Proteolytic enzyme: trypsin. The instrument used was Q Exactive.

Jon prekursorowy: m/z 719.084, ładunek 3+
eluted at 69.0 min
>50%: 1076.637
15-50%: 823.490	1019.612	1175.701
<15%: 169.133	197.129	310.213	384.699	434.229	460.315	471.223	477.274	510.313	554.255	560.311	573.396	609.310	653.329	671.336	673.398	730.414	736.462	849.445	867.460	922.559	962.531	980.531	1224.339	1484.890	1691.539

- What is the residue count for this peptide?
  Peptide length = 21 residues.

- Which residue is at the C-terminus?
  K, that is, lysine.

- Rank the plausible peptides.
  AQGVDTVPVLVGPVSYLLLSK
Posterior probability: 0.99
Could also be: -

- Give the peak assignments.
  y4	460.315
y5	573.396
y6	736.462
y7	823.490
y8	922.559
y9	1019.612
y9++	510.313
y10	1076.637
y11	1175.701
y14	1484.890
b5	471.223
b7	671.336
b9	867.460
b10	980.531
b6-H2O	554.255
b7-H2O	653.329
b9-H2O	849.445
b10-H2O	962.531
int VP-CO	169.133
int VP	197.129
int PVL	310.213
int SYLL	477.274
int PVSYL	560.311

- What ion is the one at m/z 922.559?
  The identity of the m/z 922.559 peak is y8: the last 8 residues (VSYLLLSK), charge 1+.

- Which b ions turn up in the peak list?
  b5, b7, b9 and b10.